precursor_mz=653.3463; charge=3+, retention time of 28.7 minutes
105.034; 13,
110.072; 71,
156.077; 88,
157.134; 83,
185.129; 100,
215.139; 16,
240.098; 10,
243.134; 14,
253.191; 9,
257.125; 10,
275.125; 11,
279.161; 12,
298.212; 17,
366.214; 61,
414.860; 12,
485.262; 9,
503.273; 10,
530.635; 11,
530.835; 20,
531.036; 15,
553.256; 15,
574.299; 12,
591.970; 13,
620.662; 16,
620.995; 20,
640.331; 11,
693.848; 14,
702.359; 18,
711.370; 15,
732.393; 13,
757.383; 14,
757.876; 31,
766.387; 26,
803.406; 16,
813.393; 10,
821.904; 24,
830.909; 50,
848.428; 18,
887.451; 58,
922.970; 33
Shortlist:
  LALEQQQWLHAHHPLH (0.99)
Modifications: none; Theoretical neutral mass: 1957.0071 Da; Precursor error: +5.1 ppm; Explained intensity: 80%; Precursor neutral mass: 1957.017 Da
Matched peaks:
110.072,Imm-H
156.077,y1
157.134,a2
185.129,b2
215.139,internal-LE-CO
243.134,internal-LE
257.125,internal-QQ
275.125,internal-HH
298.212,b3
366.214,y3
485.262,y4-H2O
503.273,y4
574.299,y9++
591.970,y14+++
640.331,y5
693.848,y11-NH3++
702.359,y11++
711.370,y6
757.876,y12-NH3++
766.387,y12++
821.904,y13-H2O++
830.909,y13++
848.428,y7
887.451,y14++
922.970,y15++

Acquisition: The biological material was derived from Homo sapiens. Sample details: strain: U2OS; material: cells; extract: SUMO-modified peptides enriched; method: Q Exactive HF, fractionated; fraction: fraction 5. Fragmentation by HCD.